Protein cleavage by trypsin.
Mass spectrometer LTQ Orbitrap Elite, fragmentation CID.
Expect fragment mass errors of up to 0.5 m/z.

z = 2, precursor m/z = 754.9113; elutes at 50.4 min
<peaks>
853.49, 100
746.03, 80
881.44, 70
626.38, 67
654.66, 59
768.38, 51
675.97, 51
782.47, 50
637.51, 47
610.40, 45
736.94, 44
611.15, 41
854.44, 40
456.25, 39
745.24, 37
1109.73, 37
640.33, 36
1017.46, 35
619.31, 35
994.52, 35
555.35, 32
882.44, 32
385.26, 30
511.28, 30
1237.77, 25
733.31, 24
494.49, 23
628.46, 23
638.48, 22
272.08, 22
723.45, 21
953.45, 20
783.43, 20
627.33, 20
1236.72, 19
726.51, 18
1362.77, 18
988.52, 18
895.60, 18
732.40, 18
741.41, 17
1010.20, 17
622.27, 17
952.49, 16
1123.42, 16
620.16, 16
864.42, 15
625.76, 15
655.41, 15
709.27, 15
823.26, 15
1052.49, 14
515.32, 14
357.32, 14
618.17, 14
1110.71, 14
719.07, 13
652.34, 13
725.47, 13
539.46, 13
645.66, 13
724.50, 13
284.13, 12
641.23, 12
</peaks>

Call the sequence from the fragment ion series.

Taking the precursor at m/z 754.9113 with its charge of 2+, we get a neutral mass of 1507.808 Da.

y ladder (C-terminus first), start = water + proton (19.018):
y2 284.13: +265.11 = tentatively H + K/Q, order unknown
y4 511.28: +227.15 = tentatively A + R, or K/Q + V, or L/I + N, order unknown
y5 640.33: +129.05 = E
y6 768.38: +128.05 = K/Q
y7 881.44: +113.06 = L/I
y8 994.52: +113.08 = L/I
y9 1109.73: +115.21 = D
y10 1237.77: +128.04 = K/Q
From the final y ion to the whole peptide (MH+): 271.05 = tentatively D + R, order unknown

b series | from N-terminus | start H+ (1.007):
b? 272.08: +271.07 = tentatively D + R, order unknown
b? 515.32: +243.24 = tentatively D + K/Q, or E + N, or G + W, or R + S, order unknown
b? 628.46: +113.14 = L/I
b? 741.41: +112.95 = L/I
b? 1362.77: +621.36 = a gap, not read here
Subtract the last b ion from the whole peptide (MH+, less water): 128.03 = K/Q

The complement of y 284.13 lies 137.08 from b 1362.77: H

Partial sequence: <gap 271.07>(K/Q)DLL(K/Q)E<gap 227.15>H(K/Q). Any L could be I.

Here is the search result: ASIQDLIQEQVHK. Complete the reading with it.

271.07 = ASI (calculated 271.153)
227.15 = QV (calculated 227.127)
The peptide's calculated mass is 1507.799 Da.

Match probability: 99%
Ions assigned: 284.13 is y2; 511.28 is y4; 640.33 is y5; 768.38 is y6; 881.44 is y7; 994.52 is y8; 1109.73 is y9; 555.35 is y9(2+); 1237.77 is y10; 619.31 is y10(2+); 675.97 is y11(2+); 272.08 is b3; 515.32 is b5; 628.46 is b6; 741.41 is b7; 1362.77 is b12; 622.27 is y5-H2O; 864.42 is y7-NH3; 723.45 is b7-H2O; 746.03 is parent-H2O(2+); 641.23 is y5 iso1; 724.50 is b7-H2O iso1; 882.44 is y7 iso1; 1110.71 is y9 iso1